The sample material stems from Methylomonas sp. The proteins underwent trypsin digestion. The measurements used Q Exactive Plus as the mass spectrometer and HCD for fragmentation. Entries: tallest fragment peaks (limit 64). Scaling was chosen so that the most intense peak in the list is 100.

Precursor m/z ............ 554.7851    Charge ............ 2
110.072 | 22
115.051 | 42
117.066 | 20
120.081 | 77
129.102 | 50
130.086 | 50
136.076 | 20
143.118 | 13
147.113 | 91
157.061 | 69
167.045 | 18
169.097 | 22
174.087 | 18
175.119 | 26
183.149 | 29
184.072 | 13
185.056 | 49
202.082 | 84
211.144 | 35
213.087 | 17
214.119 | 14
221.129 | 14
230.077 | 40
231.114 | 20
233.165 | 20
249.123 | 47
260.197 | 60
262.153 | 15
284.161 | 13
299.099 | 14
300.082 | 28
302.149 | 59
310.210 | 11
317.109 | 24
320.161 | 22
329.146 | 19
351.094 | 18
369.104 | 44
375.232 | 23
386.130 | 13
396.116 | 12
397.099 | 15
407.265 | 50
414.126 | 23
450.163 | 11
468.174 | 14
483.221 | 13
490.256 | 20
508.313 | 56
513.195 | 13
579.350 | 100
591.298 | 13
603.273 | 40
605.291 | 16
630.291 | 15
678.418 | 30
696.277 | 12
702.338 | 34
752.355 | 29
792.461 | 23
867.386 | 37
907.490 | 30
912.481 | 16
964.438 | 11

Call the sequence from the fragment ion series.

Neutral precursor mass: 1107.556 Da, from m/z 554.7851 at charge 2+.

y series from the C-terminal end, starting value H2O + H+ (19.018):
y1 147.113: +128.095 = K
y2 260.197: +113.084 = L/I
y3 407.265: +147.068 = F
y4 508.313: +101.048 = T
y5 579.350: +71.037 = A
y6 678.418: +99.068 = V
y7 792.461: +114.043 = N
y8 907.490: +115.029 = D
Remaining mass between the last y ion and MH+: 201.07 = maybe N + S; order not shown

For the b series, read from the N-terminus and start from a proton (1.007):
b2 202.082: +201.075 = maybe N + S; order not shown
b3 317.109: +115.027 = D

The steps fix <201.075>DNVATFLK, where a mass stands for residues that they leave open. Each L may be isoleucine.

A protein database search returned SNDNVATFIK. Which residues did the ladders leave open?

- SN: calculated 201.075, observed 201.075
Total: 1107.556 Da calculated, 1107.556 Da from the precursor.

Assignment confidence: 0.99
Interpreted peaks: 120.081 (immonium F) | 129.102 (y1-H2O) | 130.086 (y1-NH3) | 147.113 (y1) | 174.087 (a2) | 184.072 (b2-H2O) | 185.056 (b2-NH3) | 202.082 (b2) | 214.119 (internal NV) | 221.129 (internal TF-CO) | 230.077 (internal ND) | 231.114 (internal TF-H2O) | 249.123 (internal TF) | 260.197 (y2) | 299.099 (b3-H2O) | 300.082 (b3-NH3) | 302.149 (internal ATF-H2O) | 317.109 (b3) | 320.161 (internal ATF) | 329.146 (internal DNV) | 407.265 (y3) | 414.126 (b4-NH3) | 508.313 (y4) | 513.195 (b5-NH3) | 579.350 (y5) | 678.418 (y6) | 792.461 (y7) | 907.490 (y8)